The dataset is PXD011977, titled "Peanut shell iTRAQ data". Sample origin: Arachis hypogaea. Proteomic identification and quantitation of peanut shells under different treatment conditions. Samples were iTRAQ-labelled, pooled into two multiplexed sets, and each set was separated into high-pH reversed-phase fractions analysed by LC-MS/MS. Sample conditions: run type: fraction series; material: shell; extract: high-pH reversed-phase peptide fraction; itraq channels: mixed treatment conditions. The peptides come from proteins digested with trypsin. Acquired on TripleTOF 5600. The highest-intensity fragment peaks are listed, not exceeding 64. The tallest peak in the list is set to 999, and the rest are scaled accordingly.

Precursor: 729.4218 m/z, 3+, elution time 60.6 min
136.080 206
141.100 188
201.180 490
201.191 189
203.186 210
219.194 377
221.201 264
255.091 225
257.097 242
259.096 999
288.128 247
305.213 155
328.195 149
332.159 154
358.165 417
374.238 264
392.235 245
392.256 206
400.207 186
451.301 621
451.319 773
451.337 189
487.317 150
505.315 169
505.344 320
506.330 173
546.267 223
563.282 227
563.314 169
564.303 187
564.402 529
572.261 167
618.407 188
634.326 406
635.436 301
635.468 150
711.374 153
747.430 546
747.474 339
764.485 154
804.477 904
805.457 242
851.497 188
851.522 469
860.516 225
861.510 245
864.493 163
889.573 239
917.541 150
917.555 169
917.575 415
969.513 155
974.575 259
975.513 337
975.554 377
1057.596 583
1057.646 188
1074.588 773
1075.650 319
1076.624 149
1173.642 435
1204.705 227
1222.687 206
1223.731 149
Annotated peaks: 451.319 = y1, 564.402 = y2, 635.436 = y3, 764.485 = y4, 851.522 = y5, 618.407 = b3, 804.477 = b5, 917.555 = b6, 974.575 = b7, 1075.650 = b8, 1222.687 = b9, 374.238 = y4-17(2+), 487.317 = b2-18, 1204.705 = b9-18, 305.213 = tag ion
Possible sequences:
  [iTRAQ8plex]-SIIEGIGTFISEAIK[iTRAQ8plex] (prob. 0.99)
Modifications: an iTRAQ 8-plex tag on the N-terminus and an iTRAQ 8-plex tag on K15
Elemental formula: C86[13C]14H168N22[15N]2O29
Mass error: -17.5 ppm
Observed mass: 2185.244 Da
Order not shown by the fragments: S1-I3, E4-G5